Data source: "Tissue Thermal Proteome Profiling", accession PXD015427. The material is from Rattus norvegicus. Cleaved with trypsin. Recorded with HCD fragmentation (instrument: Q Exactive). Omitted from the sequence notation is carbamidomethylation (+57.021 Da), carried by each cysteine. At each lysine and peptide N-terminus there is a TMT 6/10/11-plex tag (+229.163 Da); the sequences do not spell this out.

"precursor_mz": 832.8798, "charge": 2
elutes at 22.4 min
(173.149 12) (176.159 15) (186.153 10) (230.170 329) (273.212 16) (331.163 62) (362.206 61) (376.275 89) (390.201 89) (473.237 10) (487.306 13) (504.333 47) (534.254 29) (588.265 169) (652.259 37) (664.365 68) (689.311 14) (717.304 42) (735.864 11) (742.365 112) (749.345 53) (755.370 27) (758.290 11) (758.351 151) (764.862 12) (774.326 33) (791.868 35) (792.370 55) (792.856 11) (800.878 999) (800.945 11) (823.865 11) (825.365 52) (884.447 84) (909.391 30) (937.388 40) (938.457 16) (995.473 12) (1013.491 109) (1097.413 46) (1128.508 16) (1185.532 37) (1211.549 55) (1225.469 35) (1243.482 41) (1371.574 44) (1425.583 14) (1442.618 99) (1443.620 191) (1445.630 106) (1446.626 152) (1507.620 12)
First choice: CM[+15.9949]DEGYCQK (0.99)
Elemental formula: C62[13C]8H111N15[15N]2O23S3
Error: +2.4 ppm
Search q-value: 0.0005
Protein match: Progranulin (Grn, P23785)
Species: Rattus norvegicus
Order taken from the database: G5-Y6
Explained peaks:
* 376.275 = y_1
* 504.333 = y_2
* 664.365 = y_3
* 884.447 = y_5
* 1013.491 = y_6
* 1128.508 = y_7
* 390.201 = b_1
* 652.259 = b_3
* 487.306 = y_2-17
* 995.473 = y_6-18
* 1211.549 = y_8-64
* 473.237 = b_2-64
* 588.265 = b_3-64
* 717.304 = b_4-64
* 774.326 = b_5-64
* 937.388 = b_6-64
* 362.206 = a_1
* 800.878 = precursor-64(2+)
* 823.865 = precursor-18(2+)
* 230.170 = intact tag